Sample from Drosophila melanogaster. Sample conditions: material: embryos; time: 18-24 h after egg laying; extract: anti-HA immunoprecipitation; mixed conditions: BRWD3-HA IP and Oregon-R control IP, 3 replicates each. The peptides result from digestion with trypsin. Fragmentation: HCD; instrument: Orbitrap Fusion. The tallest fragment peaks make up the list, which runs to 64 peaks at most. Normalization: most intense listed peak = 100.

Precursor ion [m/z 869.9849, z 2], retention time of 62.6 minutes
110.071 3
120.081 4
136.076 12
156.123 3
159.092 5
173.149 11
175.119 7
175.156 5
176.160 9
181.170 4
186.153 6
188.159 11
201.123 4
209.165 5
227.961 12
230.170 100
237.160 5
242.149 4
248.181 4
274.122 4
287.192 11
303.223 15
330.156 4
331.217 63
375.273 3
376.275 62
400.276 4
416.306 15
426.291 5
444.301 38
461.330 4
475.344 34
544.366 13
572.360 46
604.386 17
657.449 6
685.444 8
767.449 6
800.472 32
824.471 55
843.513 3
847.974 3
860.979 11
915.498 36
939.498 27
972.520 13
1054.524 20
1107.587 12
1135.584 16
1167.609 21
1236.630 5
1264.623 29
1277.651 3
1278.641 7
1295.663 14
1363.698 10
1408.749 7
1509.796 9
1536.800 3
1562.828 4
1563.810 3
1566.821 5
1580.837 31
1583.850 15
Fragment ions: 376.275 = y(1) +K[TMT6plex]; 475.344 = y(2) +V; 604.386 = y(3) +E; 767.449 = y(4) +Y; 824.471 = y(5) +G; 939.498 = y(6) +D; 1054.524 = y(7) +D; 1167.609 = y(8) +L; 1295.663 = y(9) +Q; 1408.749 = y(10) +I; 331.217 = b(1) +[TMT6plex]-T; 444.301 = b(2) +I; 572.360 = b(3) +Q; 685.444 = b(4) +L; 800.472 = b(5) +D; 915.498 = b(6) +D; 972.520 = b(7) +G; 1135.584 = b(8) +Y; 1264.623 = b(9) +E; 1363.698 = b(10) +V; 1277.651 = y(9)-H2O; 1278.641 = y(9)-NH3; 426.291 = b(2)-H2O; 303.223 = a(1); 416.306 = a(2); 544.366 = a(3); 657.449 = a(4); 1107.587 = a(8); 1236.630 = a(9); 860.979 = prec-H2O^2+; 242.149 = IQ internal; 136.076 = Imm-Y; 230.170 = whole tag
Best match: [TMT6plex]-TIQLDDGYEVK[TMT6plex] [near certain]
PTMs: a TMT 6/10/11-plex tag on the N-terminus and a TMT 6/10/11-plex tag on K11
Formula: C72[13C]8H129N15[15N]2O25
Calculated monoisotopic mass: 1737.9555 Da
Cleavages seen: 10 of 10
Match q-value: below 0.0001
Taxon: Drosophila melanogaster
Neutral mass: 1737.955 Da
Residues the ladder does not order: none